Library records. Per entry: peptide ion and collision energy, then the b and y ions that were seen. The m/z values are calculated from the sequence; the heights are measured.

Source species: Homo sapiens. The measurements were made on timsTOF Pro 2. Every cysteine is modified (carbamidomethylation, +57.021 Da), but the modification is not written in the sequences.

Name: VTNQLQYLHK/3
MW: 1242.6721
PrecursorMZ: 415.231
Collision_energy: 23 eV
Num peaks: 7
284.172 34 y2
522.285 50 y8^2
556.309 35 b5
560.319 25 y4
572.809 100 y9^2
688.378 60 y5
801.462 31 y6

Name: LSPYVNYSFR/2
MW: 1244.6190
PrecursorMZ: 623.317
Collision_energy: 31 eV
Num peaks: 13
201.123 31 b2
322.187 25 y2
409.219 32 y3
560.308 22 b5
572.283 29 y4
674.351 25 b6
686.326 99 y5
785.394 100 y6
837.414 11 b7
924.446 4 b8
948.457 81 y7
1045.510 78 y8
1132.542 18 y9

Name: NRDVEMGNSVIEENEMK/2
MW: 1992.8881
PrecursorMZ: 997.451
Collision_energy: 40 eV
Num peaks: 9
521.239 92 y4
614.289 82 b5
650.281 98 y5
892.408 55 y7
1003.426 100 b9
1078.509 47 y9
1192.551 27 y10
1215.579 22 b11
1380.613 96 y12

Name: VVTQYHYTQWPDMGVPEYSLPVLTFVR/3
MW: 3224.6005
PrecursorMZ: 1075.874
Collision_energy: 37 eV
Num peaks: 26
428.250 13 b4
522.303 22 y4
635.388 12 y5
710.895 100 y12^2
759.854 27 b12^2
760.430 17 y13^2
788.940 19 y14^2
825.375 27 b13^2
831.509 19 y7
853.885 21 b14^2
854.461 22 y15^2
903.419 19 b15^2
944.593 26 y8
960.500 5 y17^2
1016.467 32 b17^2
1031.625 42 y9
1053.540 35 y18^2
1097.999 25 b18^2
1120.542 5 b9
1141.515 33 b19^2
1194.688 10 y10
1198.057 42 b20^2
1306.621 19 b10
1323.731 37 y11
1403.674 23 b11
1420.783 17 y12

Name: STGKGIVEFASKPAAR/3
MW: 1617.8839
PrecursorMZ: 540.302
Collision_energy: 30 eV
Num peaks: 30
317.193 15 y3
322.192 13 b7^2
350.709 48 y7^2
374.203 11 b4
414.246 100 y4
424.243 27 y8^2
431.225 11 b5
488.764 15 y9^2
495.766 23 b10^2
538.298 15 y10^2
542.341 18 y5
544.309 16 b6
594.840 15 y11^2
603.330 10 b12^2
623.351 42 y12^2
629.373 83 y6
643.377 21 b7
687.375 15 b14^2
687.399 31 y13^2
700.410 13 y7
715.909 20 y14^2
766.433 8 y15^2
772.420 19 b8
847.478 35 y8
919.488 21 b9
976.521 10 y9
990.525 14 b10
1075.589 15 y10
1077.557 4 b11
1245.695 2 y12

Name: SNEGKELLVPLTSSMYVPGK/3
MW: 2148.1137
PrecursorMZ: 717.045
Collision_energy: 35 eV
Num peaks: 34
204.134 15 y2
301.187 42 y3
331.125 68 b3
347.683 28 y6^2
379.688 38 b7^2
400.255 35 y4
434.715 36 y8^2
436.230 42 b8^2
485.764 34 b9^2
516.241 42 b5
534.290 40 b10^2
563.319 35 y5
590.308 100 y11^2
590.832 36 b11^2
639.842 31 y12^2
641.356 30 b12^2
645.284 29 b6
694.359 33 y6
728.388 19 b14^2
758.368 34 b7
781.391 42 y7
817.447 16 y15^2
868.423 22 y8
871.452 64 b8
875.440 22 b16^2
910.005 31 y17^2
924.974 22 b17^2
969.471 34 y9
970.520 55 b9
973.501 10 b18^2
1082.555 22 y10
1179.608 26 y11
1180.657 4 b11
1455.769 37 b14